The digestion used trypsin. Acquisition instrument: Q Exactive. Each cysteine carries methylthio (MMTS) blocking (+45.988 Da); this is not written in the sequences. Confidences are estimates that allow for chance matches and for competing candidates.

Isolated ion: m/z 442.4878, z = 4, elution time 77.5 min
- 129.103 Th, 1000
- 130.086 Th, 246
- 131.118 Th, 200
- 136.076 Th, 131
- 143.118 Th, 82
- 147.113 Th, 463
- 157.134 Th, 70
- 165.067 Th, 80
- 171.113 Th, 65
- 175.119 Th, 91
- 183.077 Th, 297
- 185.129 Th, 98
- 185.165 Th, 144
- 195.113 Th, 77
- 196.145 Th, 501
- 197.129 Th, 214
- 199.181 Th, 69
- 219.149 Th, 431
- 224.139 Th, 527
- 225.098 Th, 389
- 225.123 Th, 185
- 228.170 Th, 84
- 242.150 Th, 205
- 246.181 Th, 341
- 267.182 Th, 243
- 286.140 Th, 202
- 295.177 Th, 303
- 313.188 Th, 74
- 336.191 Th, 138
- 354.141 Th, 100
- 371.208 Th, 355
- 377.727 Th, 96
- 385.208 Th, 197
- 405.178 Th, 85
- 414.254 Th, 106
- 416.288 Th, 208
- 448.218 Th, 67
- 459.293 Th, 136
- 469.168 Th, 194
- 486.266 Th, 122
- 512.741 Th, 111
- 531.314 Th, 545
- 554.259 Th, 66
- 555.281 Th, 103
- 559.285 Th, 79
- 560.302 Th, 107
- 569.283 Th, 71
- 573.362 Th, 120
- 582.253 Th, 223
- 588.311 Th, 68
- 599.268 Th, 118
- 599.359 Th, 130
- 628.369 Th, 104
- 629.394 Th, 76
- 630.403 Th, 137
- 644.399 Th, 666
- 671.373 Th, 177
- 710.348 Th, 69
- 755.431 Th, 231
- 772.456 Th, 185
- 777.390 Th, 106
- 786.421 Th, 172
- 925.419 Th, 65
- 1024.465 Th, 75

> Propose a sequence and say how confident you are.
SHEDLKQGEIVDGIVK
Reliability: firm

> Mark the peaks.
129.103	y1-H2O
130.086	y1-NH3
147.113	y1
225.098	b2
228.170	y2-H2O
246.181	y2
286.140	int(DGI)
354.141	b3
385.208	int(IVDG)
416.288	y4
448.218	b8^2
469.168	b4
512.741	b9^2
531.314	y5
554.259	a5
569.283	b10^2
582.253	b5
710.348	b6
1024.465	b9
Looks chimeric with: LQALEAIK (2+), giving b2 242.150, b3 313.188, y5 573.362, y6 644.399, y7 772.456